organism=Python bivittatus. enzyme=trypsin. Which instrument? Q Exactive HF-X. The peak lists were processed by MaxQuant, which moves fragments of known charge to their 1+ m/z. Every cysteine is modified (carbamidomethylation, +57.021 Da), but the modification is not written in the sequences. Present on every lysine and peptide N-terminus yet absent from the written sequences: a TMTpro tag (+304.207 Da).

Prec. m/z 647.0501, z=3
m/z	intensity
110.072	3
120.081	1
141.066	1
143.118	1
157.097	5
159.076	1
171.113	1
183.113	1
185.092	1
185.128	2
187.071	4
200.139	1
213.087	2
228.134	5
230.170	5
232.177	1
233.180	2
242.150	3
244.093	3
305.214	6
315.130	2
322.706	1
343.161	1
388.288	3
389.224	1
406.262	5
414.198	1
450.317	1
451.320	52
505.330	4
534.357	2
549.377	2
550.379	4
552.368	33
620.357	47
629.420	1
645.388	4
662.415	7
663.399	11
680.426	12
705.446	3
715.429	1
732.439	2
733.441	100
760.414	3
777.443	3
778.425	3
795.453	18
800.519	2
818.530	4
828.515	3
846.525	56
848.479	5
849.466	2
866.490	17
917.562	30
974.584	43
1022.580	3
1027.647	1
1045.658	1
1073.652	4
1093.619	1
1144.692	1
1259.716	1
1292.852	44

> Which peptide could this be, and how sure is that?
TVDLLAGVADQTK (confident)

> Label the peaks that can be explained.
143.12: internal-VA-28, 157.10: internal-GV, 159.08: internal-AD-28, 171.11: internal-VA, 185.13: internal-LA, 187.07: internal-AD, 228.13: internal-AGV, 242.15: internal-LAG, 244.09: internal-DQ, 305.21: whole tag, 315.13: internal-ADQ, 343.16: internal-GVAD, 389.22: y4-18^2, 406.26: b1, 414.20: internal-VADQ, 451.32: y1, 505.33: b2, 534.36: y2-18, 552.37: y2, 620.36: b3, 662.42: y3-18, 663.40: y3-17, 680.43: y3, 705.45: a4, 715.43: b4-18, 733.44: b4, 777.44: y4-18, 778.43: y4-17, 795.45: y4, 818.53: a5, 828.52: b5-18, 846.53: b5, 848.48: y5-18, 849.47: y5-17, 866.49: y5, 917.56: b6, 974.58: b7, 1022.58: y7, 1045.66: a8, 1073.65: b8, 1093.62: y8, 1144.69: b9, 1259.72: b10

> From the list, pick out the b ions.
b1, b2, b3, b4, b5, b6, b7, b8, b9 and b10.

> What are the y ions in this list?
y1, y2, y3, y4, y5, y7 and y8.

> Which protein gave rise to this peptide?
Calcium-binding mitochondrial carrier protein Aralar1 (SLC25A12, A0A9F2QY69), residues 56 to 68.